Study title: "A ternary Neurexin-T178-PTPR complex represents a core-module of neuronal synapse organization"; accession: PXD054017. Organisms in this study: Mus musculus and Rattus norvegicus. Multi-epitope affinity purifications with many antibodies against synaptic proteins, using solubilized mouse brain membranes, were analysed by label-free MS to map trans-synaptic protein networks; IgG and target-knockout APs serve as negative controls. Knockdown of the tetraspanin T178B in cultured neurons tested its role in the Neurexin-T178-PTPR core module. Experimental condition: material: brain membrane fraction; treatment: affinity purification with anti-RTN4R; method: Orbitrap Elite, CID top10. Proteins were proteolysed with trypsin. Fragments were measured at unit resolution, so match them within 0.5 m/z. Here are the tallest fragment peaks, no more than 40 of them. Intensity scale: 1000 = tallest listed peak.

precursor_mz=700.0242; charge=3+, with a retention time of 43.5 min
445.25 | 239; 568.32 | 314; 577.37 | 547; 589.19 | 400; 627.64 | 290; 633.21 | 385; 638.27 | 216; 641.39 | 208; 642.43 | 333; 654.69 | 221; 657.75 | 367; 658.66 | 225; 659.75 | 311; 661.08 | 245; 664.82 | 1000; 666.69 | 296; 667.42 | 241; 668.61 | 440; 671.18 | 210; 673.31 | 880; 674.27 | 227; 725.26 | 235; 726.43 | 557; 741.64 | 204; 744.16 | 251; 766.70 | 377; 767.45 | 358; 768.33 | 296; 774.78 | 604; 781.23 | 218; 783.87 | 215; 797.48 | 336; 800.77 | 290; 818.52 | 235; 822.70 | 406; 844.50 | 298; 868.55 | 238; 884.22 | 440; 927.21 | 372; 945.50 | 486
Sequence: [Formyl]-NHSPSPPVTPTSAAPNLASPK
Probability: 30%
Measured neutral mass: 2097.051 Da
Annotation: y12 2+ = 577.37, y7 = 726.43, y16 2+ = 774.78, y8 = 797.48, b8 = 844.50, y9 = 868.55, b9 = 945.50